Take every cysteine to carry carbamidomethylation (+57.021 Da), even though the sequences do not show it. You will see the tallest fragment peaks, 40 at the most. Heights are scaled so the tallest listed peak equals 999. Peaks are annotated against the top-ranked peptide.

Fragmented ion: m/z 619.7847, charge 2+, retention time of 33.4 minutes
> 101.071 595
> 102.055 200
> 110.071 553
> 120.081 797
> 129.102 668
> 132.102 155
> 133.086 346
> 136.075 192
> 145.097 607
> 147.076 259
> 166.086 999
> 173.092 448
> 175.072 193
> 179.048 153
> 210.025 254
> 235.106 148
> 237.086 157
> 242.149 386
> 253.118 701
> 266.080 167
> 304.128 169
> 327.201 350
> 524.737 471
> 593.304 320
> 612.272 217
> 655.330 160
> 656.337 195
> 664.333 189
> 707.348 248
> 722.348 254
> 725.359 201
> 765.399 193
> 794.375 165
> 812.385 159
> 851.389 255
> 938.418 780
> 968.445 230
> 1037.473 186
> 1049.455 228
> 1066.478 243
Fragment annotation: y1+ +F (166.086), y2+ +S (253.118), y8+ (851.389), y9+ +S (938.418), y10+ +Q (1066.478), b2+ +AT (173.092), b6+ (612.272), b7+ +I (725.359), b8+ +S (812.385), y2-H2O+ (235.106), y10-NH3+ (1049.455), y10-H2O++ (524.737), b7-H2O+ (707.348), b8-H2O+ (794.375), b10-H2O+ (968.445), a2+ (145.097), int SS-CO (147.076), int SS (175.072), Q immonium (101.071), H immonium (110.071), F immonium (120.081)
Assignment: ATQSHSISSSSF
Probability: 99%
Modifications: none; Molecular formula: C51H79N15O21; Monoisotopic mass: 1237.5575 Da; Mass error: -2.1 ppm; Backbone bonds with an ion: 8 of 11; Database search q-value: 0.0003; Organism: Homo sapiens; Neutral mass: 1237.555 Da

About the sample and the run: Organism of origin: Homo sapiens. Experimental condition: material: prefrontal cortex, sarkosyl-insoluble filament extract; clinical group: FTLD-TDP type C; extract: sarkosyl-insoluble, chymotrypsin digest; fraction: 1. The digesting enzyme was chymotrypsin. Note that the data were acquired on Q Exactive Plus with HCD fragmentation.